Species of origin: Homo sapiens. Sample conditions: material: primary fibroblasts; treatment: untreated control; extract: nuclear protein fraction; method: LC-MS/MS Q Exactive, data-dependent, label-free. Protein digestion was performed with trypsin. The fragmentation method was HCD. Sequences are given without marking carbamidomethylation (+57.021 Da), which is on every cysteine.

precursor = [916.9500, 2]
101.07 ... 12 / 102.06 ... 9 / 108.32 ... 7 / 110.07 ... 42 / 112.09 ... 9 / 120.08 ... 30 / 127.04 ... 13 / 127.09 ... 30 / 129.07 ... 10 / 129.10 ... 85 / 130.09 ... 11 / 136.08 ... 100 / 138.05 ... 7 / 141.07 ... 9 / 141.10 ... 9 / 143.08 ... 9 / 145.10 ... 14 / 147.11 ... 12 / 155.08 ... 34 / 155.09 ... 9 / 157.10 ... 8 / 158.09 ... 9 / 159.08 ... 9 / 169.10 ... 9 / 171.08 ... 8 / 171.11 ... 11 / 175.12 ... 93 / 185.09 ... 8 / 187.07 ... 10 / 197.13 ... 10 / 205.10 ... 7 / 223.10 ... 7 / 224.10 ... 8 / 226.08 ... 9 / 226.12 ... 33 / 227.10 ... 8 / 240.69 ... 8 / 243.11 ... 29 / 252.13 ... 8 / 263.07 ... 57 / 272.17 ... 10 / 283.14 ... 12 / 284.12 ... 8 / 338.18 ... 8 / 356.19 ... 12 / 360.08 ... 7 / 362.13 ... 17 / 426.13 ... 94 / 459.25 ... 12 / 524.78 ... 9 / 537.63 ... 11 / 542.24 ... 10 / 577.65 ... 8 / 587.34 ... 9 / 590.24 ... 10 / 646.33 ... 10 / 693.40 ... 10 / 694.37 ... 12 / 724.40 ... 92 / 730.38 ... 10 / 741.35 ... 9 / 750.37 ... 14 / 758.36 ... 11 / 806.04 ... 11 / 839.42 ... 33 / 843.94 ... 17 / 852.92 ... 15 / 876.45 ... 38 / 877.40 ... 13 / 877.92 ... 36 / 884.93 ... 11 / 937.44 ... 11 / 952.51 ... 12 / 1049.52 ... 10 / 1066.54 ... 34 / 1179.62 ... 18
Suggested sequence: M(+15.99)DYVEINIDHKFHR
ID confidence: fairly high, 90%
Mods: oxidation on M1 | Monoisotopic mass: 1831.8676 Da | Mass error: +9.8 ppm | Explained intensity: 47% | Cleavages seen: 9 of 13 | Protein: Vigilin (HDLBP, Q00341) | Taxon: Homo sapiens
Ion assignments: immonium Y at 136.08; b3+ at 426.13; y1+ at 175.12; y5+ at 724.40; b2+ at 263.07; immonium H at 110.07; y8+ at 1066.54; y6+ at 839.42; immonium F at 120.08; b3-CH4SO+ at 362.13; y7+ at 952.51; y3+ at 459.25; b5-CH4SO+ at 590.24; y8-NH3+ at 1049.52; y10-NH3++ at 646.33; y1-NH3+ at 158.09; immonium R-NH3 at 112.09; immonium E at 102.06; y4+ at 587.34; y8-H2O++ at 524.78